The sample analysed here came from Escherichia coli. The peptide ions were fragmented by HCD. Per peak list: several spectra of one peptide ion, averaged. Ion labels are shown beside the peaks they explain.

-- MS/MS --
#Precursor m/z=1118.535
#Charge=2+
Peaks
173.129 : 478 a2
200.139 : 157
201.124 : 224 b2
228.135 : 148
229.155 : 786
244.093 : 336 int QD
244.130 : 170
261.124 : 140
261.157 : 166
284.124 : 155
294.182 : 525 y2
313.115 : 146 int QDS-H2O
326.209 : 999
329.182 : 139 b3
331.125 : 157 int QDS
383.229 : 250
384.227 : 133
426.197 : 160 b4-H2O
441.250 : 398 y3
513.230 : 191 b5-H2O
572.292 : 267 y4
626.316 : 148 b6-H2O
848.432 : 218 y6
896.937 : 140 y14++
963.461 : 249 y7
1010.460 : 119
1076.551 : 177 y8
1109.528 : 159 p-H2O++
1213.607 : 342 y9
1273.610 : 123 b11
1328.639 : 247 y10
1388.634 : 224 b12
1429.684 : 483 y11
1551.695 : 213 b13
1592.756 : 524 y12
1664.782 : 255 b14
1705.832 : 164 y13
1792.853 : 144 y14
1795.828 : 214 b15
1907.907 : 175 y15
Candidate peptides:
1. SIQDSLYTDHIDYLMFFK | 99%
Elemental formula: C104H150N22O31S
Matched intensity: 69%
Residues the ladder does not order: S1-I2, F17-K18